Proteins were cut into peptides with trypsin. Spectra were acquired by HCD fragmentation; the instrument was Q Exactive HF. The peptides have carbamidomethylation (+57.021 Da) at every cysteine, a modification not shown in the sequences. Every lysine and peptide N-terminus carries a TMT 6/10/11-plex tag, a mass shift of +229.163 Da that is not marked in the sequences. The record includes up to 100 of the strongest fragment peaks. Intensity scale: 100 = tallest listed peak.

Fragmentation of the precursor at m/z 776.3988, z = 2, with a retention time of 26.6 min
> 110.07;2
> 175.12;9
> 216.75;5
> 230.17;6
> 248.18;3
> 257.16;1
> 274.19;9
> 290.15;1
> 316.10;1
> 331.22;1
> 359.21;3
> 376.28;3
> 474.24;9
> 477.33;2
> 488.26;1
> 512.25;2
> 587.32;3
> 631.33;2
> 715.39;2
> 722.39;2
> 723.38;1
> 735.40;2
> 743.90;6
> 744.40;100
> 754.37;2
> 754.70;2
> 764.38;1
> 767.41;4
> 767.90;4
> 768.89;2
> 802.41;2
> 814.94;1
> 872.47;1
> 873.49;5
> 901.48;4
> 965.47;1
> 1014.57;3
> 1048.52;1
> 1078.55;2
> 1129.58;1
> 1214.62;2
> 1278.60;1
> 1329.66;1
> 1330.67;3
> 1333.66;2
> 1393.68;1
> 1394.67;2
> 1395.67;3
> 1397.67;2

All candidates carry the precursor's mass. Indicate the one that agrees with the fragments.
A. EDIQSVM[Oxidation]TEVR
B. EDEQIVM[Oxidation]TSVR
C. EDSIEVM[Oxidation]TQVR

A fits best. A count of matched b and y ions gives 12 for A, 6 for B and 6 for C.

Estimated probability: 0.99
Identified fragments: y1 (175.12) | y2 (274.19) | y8 (965.47) | y9 (1078.55) | b1 (359.21) | b2 (474.24) | b3 (587.32) | b4 (715.39) | b5 (802.41) | b6 (901.48) | b7 (1048.52) | b9 (1278.60) | y2-NH3 (257.16) | y10-CH4SO (1129.58) | a1 (331.22) | a6 (873.49) | precursor-CH4SO^2+ (744.40) | precursor-NH3^2+ (767.90) | whole tag (230.17)